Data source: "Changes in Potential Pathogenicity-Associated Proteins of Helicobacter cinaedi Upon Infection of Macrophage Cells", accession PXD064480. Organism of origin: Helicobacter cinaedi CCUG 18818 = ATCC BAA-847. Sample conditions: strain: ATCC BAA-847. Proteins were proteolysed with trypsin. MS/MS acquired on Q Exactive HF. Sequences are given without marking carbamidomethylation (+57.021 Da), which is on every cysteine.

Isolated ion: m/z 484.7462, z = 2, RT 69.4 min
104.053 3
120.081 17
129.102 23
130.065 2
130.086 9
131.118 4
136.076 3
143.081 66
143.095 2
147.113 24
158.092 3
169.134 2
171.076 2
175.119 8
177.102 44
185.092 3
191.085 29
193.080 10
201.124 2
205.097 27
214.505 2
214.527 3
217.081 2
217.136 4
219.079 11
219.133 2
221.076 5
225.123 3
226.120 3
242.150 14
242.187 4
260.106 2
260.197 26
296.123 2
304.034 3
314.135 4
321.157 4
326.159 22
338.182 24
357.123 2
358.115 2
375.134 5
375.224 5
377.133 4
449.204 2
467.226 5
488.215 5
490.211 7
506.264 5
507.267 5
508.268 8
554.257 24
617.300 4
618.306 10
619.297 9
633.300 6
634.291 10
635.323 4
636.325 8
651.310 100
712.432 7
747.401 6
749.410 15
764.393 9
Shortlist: {"GFLPSEYR": "99%"}
Modified residues: none; Measured neutral mass: 967.478 Da; Order not shown by the fragments: G1-F2
Ions assigned:
immonium F	120.08
immonium Y	136.08
y1-17	158.09
y1	175.12
a2	177.10
internal PS	185.09
b2	205.10
internal SE	217.08
internal PSE-18	296.12
internal PSE	314.14
y2-17	321.16
y5^2	326.16
y2	338.18
y3	467.23
y4	554.26
y5-18	633.30
y5	651.31
y6	764.39